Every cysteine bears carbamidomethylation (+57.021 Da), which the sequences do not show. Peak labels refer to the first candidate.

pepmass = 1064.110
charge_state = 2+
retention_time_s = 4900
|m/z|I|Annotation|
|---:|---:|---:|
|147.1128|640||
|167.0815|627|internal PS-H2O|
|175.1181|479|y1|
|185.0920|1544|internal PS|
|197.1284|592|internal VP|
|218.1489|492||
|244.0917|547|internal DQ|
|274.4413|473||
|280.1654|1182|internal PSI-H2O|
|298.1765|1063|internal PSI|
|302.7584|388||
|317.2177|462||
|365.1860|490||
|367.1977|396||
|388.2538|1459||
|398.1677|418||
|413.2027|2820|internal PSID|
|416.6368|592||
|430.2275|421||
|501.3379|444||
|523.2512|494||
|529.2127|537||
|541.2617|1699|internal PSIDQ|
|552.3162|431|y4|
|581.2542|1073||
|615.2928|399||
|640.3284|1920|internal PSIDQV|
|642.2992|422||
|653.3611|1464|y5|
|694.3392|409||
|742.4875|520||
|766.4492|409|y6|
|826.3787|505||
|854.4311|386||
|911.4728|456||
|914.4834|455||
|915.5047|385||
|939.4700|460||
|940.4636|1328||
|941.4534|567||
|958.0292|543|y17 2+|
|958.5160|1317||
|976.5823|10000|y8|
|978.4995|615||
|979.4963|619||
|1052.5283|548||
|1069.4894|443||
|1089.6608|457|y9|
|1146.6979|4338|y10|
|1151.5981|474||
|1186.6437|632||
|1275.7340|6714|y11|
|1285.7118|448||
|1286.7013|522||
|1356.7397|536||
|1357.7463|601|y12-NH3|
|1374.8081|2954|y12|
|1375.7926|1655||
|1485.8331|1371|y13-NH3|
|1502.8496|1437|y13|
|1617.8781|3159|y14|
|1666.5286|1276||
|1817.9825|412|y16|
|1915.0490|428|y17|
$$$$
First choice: LVPSIDQVEGLPLLTLYTR
Conf.: 99%
PTMs: none | Intensity explained: 66% | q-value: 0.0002 | Residues whose order the peaks leave open: L1-V2, S4-I5, P12-L13, L16-T18

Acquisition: The sample material stems from Drosophila melanogaster. Experimental condition: material: flight muscle. The digestion used trypsin. Acquired on Q Exactive HF with HCD.